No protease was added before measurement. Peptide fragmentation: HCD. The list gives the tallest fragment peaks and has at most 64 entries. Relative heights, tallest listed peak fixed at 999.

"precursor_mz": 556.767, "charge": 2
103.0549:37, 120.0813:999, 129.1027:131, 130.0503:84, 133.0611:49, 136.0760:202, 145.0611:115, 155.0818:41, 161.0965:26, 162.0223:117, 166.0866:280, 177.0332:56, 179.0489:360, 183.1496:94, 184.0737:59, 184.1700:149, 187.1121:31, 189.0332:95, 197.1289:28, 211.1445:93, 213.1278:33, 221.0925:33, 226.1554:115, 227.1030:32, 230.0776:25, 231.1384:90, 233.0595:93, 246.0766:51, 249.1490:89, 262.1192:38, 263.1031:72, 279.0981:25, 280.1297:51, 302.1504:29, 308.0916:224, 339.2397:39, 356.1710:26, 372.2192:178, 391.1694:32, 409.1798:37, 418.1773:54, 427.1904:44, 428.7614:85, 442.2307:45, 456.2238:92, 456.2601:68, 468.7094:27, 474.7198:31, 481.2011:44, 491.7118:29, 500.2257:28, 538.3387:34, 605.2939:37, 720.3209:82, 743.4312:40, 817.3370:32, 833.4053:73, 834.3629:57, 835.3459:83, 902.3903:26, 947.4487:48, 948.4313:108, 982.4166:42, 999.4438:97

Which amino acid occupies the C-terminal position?
Residue: phenylalanine (F).

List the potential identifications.
IPKTDYDNF, probability 99%

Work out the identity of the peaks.
120.08 -> imm(F), 136.08 -> imm(Y), 166.09 -> y1, 183.15 -> a2, 211.14 -> b2, 262.12 -> y2-H2O, 263.10 -> y2-NH3, 280.13 -> y2, 339.24 -> b3, 442.23 -> int(PKTD), 491.71 -> y8-NH3++, 500.23 -> y8++, 605.29 -> int(PKTDY), 720.32 -> int(PKTDYD), 833.41 -> b7, 902.39 -> y7, 947.45 -> b8, 982.42 -> y8-NH3, 999.44 -> y8